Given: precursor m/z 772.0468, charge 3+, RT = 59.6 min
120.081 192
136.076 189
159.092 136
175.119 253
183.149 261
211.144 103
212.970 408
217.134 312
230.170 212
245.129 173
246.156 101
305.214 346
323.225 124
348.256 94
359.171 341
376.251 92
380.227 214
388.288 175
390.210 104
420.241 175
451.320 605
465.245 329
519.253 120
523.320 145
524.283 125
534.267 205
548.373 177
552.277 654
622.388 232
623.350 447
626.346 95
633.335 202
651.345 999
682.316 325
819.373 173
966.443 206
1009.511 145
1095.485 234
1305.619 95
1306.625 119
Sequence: [TMTpro]-C[Carbamidomethyl]SVPFNPIEFHYENTR
Estimated confidence: 99%
Molecular formula: C98[13C]7H153N25[15N]2O30S
Cleavages seen: 11 of 15
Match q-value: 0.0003
Measured neutral mass: 2313.119 Da
Residues whose order the peaks leave open: P4-N6, P7-I8, N14-T15
Annotation: 120.081: immonium F | 136.076: immonium Y | 175.119: y1 | 183.149: internal-PI-28 | 211.144: internal-PI | 217.134: internal-PF-28 | 245.129: internal-PF | 305.214: cleaved tag | 359.171: internal-PFN | 390.210: y3 | 465.245: b1 | 519.253: y4 | 524.283: a2 | 534.267: b2-18 | 552.277: b2 | 623.350: a3 | 633.335: b3-18 | 651.345: b3 | 682.316: y5 | 819.373: y6 | 966.443: y7 | 1009.511: b6 | 1095.485: y8 | 1305.619: y10 | 1306.625: y10 iso1

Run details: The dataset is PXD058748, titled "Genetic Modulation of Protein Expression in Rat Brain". The sample material stems from Rattus norvegicus. Digestion enzyme: trypsin. Note that the data were acquired on Orbitrap Fusion with HCD fragmentation.